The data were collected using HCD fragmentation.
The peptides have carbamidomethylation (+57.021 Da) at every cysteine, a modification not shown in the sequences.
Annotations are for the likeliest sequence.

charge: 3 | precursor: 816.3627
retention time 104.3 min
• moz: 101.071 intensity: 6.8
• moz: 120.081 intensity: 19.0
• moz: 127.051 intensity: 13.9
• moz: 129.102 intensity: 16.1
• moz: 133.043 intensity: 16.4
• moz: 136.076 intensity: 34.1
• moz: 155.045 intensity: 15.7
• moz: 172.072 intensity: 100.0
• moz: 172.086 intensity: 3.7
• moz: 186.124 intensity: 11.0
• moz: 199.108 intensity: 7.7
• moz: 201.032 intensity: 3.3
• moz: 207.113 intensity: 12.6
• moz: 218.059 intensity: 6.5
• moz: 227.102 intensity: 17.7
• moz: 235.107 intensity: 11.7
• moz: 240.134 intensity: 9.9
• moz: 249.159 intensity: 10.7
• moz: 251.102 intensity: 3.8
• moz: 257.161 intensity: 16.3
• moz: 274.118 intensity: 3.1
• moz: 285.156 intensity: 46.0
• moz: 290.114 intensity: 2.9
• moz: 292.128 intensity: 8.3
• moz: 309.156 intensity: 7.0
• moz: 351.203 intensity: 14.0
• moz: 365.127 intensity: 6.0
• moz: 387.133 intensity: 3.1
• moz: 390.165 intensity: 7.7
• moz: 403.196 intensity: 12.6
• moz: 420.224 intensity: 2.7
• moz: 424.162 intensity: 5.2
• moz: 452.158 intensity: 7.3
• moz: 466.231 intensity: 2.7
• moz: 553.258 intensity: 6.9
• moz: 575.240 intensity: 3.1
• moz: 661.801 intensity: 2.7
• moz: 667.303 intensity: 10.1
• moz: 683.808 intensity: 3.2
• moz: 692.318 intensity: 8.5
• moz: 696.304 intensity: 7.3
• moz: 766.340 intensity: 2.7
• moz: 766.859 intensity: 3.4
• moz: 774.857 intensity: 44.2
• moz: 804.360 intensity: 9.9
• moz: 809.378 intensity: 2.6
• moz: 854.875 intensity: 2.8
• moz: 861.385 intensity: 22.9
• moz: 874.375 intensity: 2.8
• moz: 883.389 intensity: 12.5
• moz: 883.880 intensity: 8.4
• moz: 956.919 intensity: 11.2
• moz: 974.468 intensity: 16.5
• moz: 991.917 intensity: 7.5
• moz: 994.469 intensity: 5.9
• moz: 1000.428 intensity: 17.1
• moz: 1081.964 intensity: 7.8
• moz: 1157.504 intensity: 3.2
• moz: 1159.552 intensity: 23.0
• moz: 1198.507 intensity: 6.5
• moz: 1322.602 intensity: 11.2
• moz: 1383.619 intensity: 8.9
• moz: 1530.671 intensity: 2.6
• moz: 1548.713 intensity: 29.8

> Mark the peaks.
* 351.203 = y3 +GKF
* 466.231 = y4 +D
* 553.258 = y5 +S
* 667.303 = y6 +N
* 804.360 = y7 +H
* 861.385 = y8 +G
* 974.468 = y9 +L
* 1159.552 = y11 +GQ
* 1322.602 = y12 +Y
* 661.801 = y12^2+
* 1548.713 = y14 +PE
* 774.857 = y14^2+
* 854.875 = y15^2+ +C
* 883.389 = y16^2+ +G
* 956.919 = y17^2+ +F
* 1000.428 = y18^2+ +S
* 1081.964 = y19^2+ +Y
* 172.072 = b2 +GN
* 285.156 = b3 +L
* 1530.671 = y14-18
* 766.340 = y14-17^2+
* 874.375 = y16-18^2+
* 991.917 = y18-17^2+
* 155.045 = b2-17
* 257.161 = a3
* 186.124 = int. GK
* 199.108 = int. PE-28
* 207.113 = int. SF-28
* 218.059 = int. GC
* 227.102 = int. PE
* 235.107 = int. SF
* 251.102 = int. YS
* 274.118 = int. SFG-18
* 292.128 = int. SFG
* 365.127 = int. FGC
* 387.133 = int. CPE
* 390.165 = int. PEY
* 452.158 = int. SFGC
* 101.071 = imm Q
* 120.081 = imm F
* 133.043 = imm C(cam)
* 136.076 = imm Y

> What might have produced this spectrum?
- GNLYSFGCPEYGQLGHNSDGKF (confident, 99%)

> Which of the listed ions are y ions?
y3, y4, y5, y6, y7, y8, y9, y11, y12, y14, y15, y16, y17, y18 and y19.

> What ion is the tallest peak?
The signal at m/z 172.072 is annotated b2: the first 2 residues (GN), charge 1+.

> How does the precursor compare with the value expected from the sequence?
The theoretical m/z is 816.3622, which gives an error of +0.6 ppm.

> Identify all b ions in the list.
b2 and b3.